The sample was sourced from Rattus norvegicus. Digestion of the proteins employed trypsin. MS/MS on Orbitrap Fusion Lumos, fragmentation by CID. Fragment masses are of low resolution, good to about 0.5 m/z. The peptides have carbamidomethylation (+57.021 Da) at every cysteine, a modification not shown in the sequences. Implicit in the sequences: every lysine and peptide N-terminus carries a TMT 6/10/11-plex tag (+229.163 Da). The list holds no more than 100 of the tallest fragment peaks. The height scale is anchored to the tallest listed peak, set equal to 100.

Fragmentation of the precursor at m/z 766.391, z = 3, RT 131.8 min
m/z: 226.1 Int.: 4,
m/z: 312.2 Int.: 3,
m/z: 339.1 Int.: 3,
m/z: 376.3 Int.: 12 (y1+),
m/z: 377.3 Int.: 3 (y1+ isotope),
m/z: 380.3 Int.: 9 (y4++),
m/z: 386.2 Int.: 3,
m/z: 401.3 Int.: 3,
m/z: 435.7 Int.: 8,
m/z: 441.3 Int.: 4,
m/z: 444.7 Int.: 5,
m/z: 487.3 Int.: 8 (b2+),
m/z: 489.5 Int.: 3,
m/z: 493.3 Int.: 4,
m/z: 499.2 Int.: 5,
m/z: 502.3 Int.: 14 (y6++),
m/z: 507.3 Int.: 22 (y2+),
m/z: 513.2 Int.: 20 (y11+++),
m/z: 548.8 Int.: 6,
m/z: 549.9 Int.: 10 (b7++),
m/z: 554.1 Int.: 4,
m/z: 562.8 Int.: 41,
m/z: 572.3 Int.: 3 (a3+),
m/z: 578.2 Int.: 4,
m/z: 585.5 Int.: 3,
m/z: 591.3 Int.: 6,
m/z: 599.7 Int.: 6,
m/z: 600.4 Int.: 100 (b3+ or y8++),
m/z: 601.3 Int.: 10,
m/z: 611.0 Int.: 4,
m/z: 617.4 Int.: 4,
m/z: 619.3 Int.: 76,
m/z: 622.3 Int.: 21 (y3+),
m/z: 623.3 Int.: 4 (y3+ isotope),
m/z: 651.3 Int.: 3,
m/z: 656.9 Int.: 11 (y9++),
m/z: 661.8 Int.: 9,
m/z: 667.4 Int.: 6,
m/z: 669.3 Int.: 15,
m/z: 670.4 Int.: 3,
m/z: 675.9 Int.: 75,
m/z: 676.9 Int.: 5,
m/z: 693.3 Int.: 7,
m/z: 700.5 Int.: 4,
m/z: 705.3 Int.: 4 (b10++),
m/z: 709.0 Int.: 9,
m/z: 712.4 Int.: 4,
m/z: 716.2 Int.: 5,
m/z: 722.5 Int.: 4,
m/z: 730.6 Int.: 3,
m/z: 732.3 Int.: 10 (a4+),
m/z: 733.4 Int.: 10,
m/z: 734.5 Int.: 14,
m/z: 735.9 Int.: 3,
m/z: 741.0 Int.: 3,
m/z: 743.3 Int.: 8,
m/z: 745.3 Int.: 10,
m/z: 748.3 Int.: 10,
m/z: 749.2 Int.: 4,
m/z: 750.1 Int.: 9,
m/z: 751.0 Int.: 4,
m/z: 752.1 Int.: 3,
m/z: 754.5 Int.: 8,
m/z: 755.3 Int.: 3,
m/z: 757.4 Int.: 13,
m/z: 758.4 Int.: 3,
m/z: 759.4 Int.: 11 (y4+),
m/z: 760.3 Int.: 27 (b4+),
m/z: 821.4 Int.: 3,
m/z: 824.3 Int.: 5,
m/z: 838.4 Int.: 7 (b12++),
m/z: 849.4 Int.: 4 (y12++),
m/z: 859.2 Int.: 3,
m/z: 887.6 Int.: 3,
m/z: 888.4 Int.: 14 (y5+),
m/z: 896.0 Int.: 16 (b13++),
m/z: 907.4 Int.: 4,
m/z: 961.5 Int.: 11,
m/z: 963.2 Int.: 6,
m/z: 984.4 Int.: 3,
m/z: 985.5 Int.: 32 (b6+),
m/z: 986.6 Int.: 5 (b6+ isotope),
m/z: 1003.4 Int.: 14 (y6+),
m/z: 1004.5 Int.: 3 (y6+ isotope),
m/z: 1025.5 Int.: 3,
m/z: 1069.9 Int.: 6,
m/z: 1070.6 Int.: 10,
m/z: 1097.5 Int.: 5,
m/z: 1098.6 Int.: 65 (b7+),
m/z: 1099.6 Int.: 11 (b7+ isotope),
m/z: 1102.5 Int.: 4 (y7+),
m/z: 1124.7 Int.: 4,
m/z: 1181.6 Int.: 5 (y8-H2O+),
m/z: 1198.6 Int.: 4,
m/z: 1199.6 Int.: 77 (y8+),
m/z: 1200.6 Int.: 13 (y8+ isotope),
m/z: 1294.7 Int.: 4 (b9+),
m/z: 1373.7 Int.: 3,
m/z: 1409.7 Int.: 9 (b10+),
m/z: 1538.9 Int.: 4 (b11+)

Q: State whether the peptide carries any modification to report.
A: No, none to report.

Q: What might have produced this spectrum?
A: EQICPQIPVDEHDMK, 0.99

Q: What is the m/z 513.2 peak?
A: m/z 513.2 = y11+++; the last 11 residues (PQIPVDEHDMK), charge 3+.